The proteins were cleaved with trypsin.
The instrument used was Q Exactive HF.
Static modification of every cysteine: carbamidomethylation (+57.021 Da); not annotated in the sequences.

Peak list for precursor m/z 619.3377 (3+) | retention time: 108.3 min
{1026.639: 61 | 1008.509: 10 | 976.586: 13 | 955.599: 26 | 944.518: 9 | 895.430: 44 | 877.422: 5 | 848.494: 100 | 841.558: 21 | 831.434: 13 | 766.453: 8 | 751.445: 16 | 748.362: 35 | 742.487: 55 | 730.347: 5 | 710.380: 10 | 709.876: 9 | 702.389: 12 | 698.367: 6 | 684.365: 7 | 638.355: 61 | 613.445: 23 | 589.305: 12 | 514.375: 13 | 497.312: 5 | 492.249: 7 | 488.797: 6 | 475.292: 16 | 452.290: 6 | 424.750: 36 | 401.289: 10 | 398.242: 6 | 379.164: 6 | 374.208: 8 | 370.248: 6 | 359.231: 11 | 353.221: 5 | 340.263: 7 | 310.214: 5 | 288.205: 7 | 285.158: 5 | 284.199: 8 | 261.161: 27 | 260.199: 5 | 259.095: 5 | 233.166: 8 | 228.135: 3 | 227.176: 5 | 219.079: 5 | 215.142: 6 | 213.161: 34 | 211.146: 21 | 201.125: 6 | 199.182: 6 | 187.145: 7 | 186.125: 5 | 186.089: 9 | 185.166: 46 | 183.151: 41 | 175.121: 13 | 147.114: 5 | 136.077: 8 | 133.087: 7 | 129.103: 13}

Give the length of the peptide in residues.
It contains 15 residues.

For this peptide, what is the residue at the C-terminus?
K, that is, lysine.

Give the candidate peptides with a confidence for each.
KM(+15.99)TLEEFLPIYSQIK, probability 0.99

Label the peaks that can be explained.
129.103 y1-H2O, 136.077 imm(Y), 147.114 y1, 260.199 y2, 370.248 y3-H2O, 374.208 internal-PIY, 379.164 internal-YSQ, 424.750 y7(2+), 475.292 y4, 492.249 internal-IYSQ, 589.305 internal-PIYSQ, 638.355 y5, 684.365 b6-CH4SO, 702.389 internal-PIYSQI, 730.347 b6-H2O, 748.362 b6, 751.445 y6, 831.434 b7-CH4SO, 848.494 y7, 877.422 b7-H2O, 895.430 b7, 944.518 b8-CH4SO, 1008.509 b8
Likely also present: VLANVEVLLIR, 2+, precursor 619.90. Ions: 175.121 y1, 213.161 b2, 284.199 b3, 288.205 y2, 398.242 b4, 401.289 y3, 497.312 b5, 514.375 y4, 613.445 y5, 742.487 y6, 841.558 y7, 955.599 y8, 1026.639 y9